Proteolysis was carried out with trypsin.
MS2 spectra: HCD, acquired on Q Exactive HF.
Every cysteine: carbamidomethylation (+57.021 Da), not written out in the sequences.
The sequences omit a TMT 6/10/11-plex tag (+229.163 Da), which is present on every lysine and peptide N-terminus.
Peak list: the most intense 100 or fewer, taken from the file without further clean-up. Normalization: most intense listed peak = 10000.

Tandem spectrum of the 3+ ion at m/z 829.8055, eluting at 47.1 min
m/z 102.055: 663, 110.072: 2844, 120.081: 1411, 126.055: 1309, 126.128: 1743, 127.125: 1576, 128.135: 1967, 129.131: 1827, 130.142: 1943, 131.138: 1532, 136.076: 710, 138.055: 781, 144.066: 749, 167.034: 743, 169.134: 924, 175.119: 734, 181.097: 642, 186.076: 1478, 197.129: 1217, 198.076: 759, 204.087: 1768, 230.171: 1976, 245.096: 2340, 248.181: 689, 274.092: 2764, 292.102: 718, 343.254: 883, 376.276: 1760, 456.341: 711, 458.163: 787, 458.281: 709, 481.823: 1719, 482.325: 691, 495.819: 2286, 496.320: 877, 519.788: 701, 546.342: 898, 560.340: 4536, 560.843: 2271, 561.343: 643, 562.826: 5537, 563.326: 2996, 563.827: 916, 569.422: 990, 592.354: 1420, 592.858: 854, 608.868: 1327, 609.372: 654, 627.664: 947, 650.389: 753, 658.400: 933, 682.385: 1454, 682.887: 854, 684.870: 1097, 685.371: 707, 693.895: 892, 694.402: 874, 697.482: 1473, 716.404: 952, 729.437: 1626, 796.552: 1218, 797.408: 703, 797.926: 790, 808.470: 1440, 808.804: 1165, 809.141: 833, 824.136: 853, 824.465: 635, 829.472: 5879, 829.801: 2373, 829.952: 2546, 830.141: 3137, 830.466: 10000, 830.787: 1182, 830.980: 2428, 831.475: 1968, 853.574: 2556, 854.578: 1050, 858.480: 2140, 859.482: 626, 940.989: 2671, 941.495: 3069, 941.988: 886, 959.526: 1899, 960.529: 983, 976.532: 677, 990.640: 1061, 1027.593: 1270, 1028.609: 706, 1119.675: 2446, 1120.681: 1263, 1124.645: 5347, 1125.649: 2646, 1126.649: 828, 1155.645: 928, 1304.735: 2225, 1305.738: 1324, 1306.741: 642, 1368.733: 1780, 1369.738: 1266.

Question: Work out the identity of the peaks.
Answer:
175.12,y(1)
716.40,y(7)
1027.59,y(10)
1124.65,y(11)
562.83,y(11)^2+
1368.73,y(13)
684.87,y(13)^2+
343.25,b(1)
456.34,b(2)
569.42,b(3)
697.48,b(4)
796.55,b(5)
853.57,b(6)
990.64,b(7)
495.82,b(7)^2+
1119.68,b(8)
560.34,b(8)^2+
608.87,b(9)^2+
682.39,b(10)^2+
1304.74,y(13)-64
808.47,precursor-64^3+
824.14,precursor-17^3+
829.80,precursor^3+
102.06,imm E
110.07,imm H
230.17,intact tag
126.13,reporter
127.13,reporter
128.14,reporter
129.13,reporter
130.14,reporter
131.14,reporter
496.32,b(7)^2+ iso1
560.84,b(8)^2+ iso1
561.34,b(8)^2+ iso2
563.33,y(11)^2+ iso1
563.83,y(11)^2+ iso2
609.37,b(9)^2+ iso1
682.89,b(10)^2+ iso1
685.37,y(13)^2+ iso1
808.80,precursor-64^3+ iso1
809.14,precursor-64^3+ iso2
824.47,precursor-17^3+ iso1
830.14,precursor^3+ iso1
854.58,b(6) iso1
1120.68,b(8) iso1
1125.65,y(11) iso1
1126.65,y(11) iso2
1305.74,y(13)-64 iso1
1306.74,y(13)-64 iso2
1369.74,y(13) iso1

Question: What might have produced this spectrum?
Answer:
  LLIQVGHEPM[+15.9949]PPTLGTNVLGR	99%

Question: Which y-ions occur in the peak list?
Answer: y1, y7, y10, y11 and y13.

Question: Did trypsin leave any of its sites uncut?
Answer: There are none.

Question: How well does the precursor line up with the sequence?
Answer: Against the calculated m/z of 829.8033, the error is +2.6 ppm.